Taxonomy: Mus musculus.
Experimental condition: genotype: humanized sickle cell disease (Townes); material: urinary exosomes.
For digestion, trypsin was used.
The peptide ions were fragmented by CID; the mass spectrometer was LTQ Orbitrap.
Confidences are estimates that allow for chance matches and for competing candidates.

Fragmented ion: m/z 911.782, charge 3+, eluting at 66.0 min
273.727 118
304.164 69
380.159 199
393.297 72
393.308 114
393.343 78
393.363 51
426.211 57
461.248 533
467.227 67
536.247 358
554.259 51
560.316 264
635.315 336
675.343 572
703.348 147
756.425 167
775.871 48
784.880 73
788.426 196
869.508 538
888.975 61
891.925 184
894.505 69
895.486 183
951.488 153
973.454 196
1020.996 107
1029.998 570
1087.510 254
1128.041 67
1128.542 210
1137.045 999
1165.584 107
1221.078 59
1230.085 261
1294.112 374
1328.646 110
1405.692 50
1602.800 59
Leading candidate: HAAPTEAVSEIDALYDVYLDVWQK - fairly confident, 90%
Formula: C125H185N29O40
Calculated monoisotopic mass: 2732.3334 Da
Share of listed intensity explained: 68%
From protein: Deoxyribonuclease-1 (Dnase1, P49183)
Residues: 156-179
Organism: Mus musculus
Neutral mass: 2732.324 Da
Peptide ends: one end was not made by the enzyme
Order not shown by the fragments: H1-T5, E6-L14, D16-V17
Explained peaks: y3 461.25; y4 560.32; y5 675.34; b14²⁺ 703.35; b15-H2O²⁺ 775.87; b15²⁺ 784.88; y6 788.43; b17²⁺ 891.93; y7 951.49; b18²⁺ 973.45; b19-H2O²⁺ 1021.00; b19²⁺ 1030.00; b20²⁺ 1087.51; b21-H2O²⁺ 1128.04; y19²⁺ 1128.54; b21²⁺ 1137.05; y9 1165.58; b22-H2O²⁺ 1221.08; b22²⁺ 1230.09; b23²⁺ 1294.11; y10 1328.65; b14 1405.69